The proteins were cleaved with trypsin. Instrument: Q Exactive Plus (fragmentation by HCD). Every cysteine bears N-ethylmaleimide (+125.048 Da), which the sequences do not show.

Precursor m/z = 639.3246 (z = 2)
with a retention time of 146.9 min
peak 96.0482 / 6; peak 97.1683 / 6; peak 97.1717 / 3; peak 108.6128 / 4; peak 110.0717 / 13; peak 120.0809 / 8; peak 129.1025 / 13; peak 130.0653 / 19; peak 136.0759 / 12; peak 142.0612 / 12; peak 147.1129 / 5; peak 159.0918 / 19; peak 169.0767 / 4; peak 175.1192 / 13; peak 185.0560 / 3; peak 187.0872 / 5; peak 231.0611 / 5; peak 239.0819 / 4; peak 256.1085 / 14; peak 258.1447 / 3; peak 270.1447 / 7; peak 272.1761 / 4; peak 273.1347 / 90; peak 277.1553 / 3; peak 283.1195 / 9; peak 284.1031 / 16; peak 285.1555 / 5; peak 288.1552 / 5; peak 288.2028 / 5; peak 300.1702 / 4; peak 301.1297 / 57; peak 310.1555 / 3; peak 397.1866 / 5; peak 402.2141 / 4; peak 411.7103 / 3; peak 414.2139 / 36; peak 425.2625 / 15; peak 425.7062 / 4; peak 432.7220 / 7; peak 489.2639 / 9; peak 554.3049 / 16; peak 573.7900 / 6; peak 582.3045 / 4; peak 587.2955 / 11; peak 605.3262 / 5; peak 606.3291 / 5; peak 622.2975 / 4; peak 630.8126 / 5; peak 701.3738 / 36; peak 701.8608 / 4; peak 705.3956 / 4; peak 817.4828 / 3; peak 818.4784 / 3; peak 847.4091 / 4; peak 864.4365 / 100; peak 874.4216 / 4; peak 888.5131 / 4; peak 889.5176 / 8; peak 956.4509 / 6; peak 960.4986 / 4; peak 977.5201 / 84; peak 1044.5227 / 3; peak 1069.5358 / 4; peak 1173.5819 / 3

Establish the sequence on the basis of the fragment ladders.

Precursor m/z 639.3246 at 2+ works out to 1276.635 Da neutral mass.

The y series is read from the C-terminus and starts from water plus a proton (19.018):
y1 175.1192: +156.1014 = R
y2 288.2028: +113.0836 = L/I
y3 425.2625: +137.0597 = H
y4 554.3049: +129.0424 = E
y5 701.3738: +147.0689 = F
y6 864.4365: +163.0627 = Y
y7 977.5201: +113.0836 = L/I
Subtract the last y ion from the whole peptide (MH+): 300.12 = a gap consistent with H + Y, or N + W

b series | from N-terminus | start H+ (1.007):
b2 301.1297: +300.1224 = a gap consistent with H + Y, or N + W
b3 414.2139: +113.0842 = L/I

Reading, N- to C-terminus: [300.1224]LYFEHLR (unresolved stretches are given as masses). Each L may be isoleucine.

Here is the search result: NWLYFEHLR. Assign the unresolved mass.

NW accounts for the 300.1224 gap (calc. 300.122).
Calculated mass 1276.635 Da; observed 1276.635 Da.

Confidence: firm, 99%
Fragment ions: 110.07 immonium H; 120.08 immonium F; 136.08 immonium Y; 159.09 immonium W; 175.12 y1; 272.18 int. WL-CO; 273.13 a2; 277.16 int. LY; 283.12 b2-H2O; 284.10 b2-NH3; 288.20 y2; 300.17 int. WL; 301.13 b2; 397.19 b3-NH3; 414.21 b3; 425.26 y3; 432.72 y6^2; 489.26 y7^2; 554.30 y4; 573.79 y8-NH3^2; 582.30 y8^2; 630.81 precursor-NH3^2; 701.37 y5; 847.41 y6-NH3; 864.44 y6; 960.50 y7-NH3; 977.52 y7